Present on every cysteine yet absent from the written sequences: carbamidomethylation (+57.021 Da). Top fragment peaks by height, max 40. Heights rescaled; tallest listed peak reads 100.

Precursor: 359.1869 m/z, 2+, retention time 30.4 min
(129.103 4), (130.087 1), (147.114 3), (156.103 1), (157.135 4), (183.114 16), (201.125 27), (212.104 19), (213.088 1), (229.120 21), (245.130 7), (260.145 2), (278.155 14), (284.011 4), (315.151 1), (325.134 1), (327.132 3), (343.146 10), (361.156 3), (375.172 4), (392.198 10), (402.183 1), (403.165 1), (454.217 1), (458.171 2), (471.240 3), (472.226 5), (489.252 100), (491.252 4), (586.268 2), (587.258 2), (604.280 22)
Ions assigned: y4 489.252 | a2 201.125 | y5 604.280 | b2 229.120 | PN internal 212.104 | y2 278.155 | PNM internal 343.146 | y3 392.198 | y4 2+ 245.130 | y4-NH3 472.226 | y3-NH3 375.172 | y1-H2O 129.103 | DPN internal 327.132 | y1 147.114 | y4-H2O 471.240 | y5-H2O 586.268 | y5-NH3 587.258 | DPNM internal 458.171 | y2-H2O 260.145 | DP internal 213.088 | y1-NH3 130.087
Plausible peptides:
* IDPNMK | 0.99
Molecular formula: C30H52N8O10S | Precursor mass error: +9.1 ppm | Protein's organism: Homo sapiens | Neutral mass: 716.359 Da

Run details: Organism(s): Homo sapiens. For digestion, trypsin was used. Fragmentation | HCD.